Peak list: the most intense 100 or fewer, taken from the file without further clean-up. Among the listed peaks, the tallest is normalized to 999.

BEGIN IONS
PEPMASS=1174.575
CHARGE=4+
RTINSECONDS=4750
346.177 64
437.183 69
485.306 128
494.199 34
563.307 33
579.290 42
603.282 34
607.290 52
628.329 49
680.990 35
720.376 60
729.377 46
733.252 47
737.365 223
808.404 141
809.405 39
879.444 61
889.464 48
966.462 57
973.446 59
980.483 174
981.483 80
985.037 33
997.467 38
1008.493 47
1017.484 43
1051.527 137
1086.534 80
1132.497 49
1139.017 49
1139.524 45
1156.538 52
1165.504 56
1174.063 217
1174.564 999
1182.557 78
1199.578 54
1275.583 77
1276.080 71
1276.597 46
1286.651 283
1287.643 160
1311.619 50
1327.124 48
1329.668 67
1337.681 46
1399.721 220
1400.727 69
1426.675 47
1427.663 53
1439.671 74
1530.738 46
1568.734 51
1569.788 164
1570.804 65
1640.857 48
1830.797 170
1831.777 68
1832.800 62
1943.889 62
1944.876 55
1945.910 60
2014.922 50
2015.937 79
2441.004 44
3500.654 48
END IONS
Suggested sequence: (+42.01)-RFTTMAEREIVRDIKEKLC(+57.02)YVALDFEQEMATAASSSSLEK
Est. probability: 0.80
Precursor neutral mass: 4694.271 Da
Fragment matches: [(437.183, "internal-LC(+57.02)Y"), (563.307, "y5"), (737.365, "y7"), (808.404, "y8"), (809.405, "y8+i"), (879.444, "y9"), (980.483, "y10"), (981.483, "y10+i"), (1017.484, "b8-18"), (1051.527, "y11"), (1139.017, "y21^2"), (1139.524, "y21^2+i"), (1182.557, "y12"), (1275.583, "y23^2"), (1276.080, "y23^2+i"), (1311.619, "y13"), (1439.671, "y14"), (1568.734, "y15"), (1830.797, "y17"), (1943.889, "y18"), (2014.922, "y19"), (2015.937, "y19+i")]

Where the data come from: The sample derives from Homo sapiens. Recorded for this sample: strain: HCA2-hTert; material: primary fibroblasts; genotype: ATG7 knockout; treatment: heavy SILAC labeling (13C6 Arg, 13C6 Lys); time: 2 days of labeling; medium: SILAC MEM with 15% dialyzed FBS; setting: confluent quiescent culture. Fragmentation method: HCD.